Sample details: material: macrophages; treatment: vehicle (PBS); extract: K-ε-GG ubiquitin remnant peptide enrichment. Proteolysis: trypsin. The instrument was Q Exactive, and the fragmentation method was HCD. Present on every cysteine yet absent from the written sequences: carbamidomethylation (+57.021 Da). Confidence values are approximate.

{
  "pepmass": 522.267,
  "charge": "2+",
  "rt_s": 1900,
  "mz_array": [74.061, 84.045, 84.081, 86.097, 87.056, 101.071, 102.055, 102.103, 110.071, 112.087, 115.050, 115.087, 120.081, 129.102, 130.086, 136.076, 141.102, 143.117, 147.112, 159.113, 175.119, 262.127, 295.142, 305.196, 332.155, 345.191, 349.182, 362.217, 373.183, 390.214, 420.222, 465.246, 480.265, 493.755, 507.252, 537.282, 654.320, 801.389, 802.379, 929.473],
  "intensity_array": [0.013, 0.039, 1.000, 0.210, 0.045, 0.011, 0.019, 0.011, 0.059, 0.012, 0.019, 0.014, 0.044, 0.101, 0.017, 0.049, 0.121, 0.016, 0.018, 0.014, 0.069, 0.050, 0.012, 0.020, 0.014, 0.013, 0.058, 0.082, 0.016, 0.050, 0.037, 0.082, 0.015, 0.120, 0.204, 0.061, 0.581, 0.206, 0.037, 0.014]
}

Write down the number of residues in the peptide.
Its length is 8 residues.

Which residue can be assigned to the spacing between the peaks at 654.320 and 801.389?
The step is 147.069; phenylalanine (F) has residue mass 147.068 and matches it.

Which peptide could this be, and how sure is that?
K(+114.04)FFSASSR (99%)

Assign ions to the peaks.
112.09 Imm-R-NH3, 120.08 Imm-F, 175.12 y1, 332.16 y3-NH3, 349.18 y3, 362.22 a2, 373.18 b2-NH3, 390.21 b2, 420.22 y4, 507.25 y5, 537.28 b3, 654.32 y6, 801.39 y7